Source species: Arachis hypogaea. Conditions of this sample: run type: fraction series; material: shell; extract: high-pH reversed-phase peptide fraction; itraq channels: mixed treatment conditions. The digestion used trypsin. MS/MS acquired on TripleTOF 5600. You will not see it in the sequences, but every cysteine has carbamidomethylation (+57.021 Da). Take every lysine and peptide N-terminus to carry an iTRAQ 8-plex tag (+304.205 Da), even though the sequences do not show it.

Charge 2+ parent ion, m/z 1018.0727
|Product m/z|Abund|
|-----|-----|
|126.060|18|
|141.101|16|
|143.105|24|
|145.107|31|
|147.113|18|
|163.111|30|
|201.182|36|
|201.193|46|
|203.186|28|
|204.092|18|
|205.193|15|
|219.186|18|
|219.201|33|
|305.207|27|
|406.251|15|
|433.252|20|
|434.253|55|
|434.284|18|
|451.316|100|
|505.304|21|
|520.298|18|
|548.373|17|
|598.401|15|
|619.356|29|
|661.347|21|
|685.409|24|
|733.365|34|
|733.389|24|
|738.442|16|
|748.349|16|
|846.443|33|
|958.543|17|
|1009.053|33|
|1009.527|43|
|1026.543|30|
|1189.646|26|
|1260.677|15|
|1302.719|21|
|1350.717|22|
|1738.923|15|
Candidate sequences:
#1 EANNLYNLNSFK: 99%
PTMs: only the fixed ones; Elemental formula: C77[13C]14H143N23[15N]2O27; Precursor error: +15.4 ppm; Matched intensity: 35%; Bonds covered: 6 of 11; Neutral mass: 2034.131 Da; Order not shown by the fragments: A2-N4, N7-N9, S10-F11
Annotated peaks:
434.253 → b1
434.284 → y1-17
451.316 → y1
685.409 → y3
733.389 → b4
1009.053 → p-18^2
1009.527 → b6
1189.646 → y7
1302.719 → y8
1350.717 → b9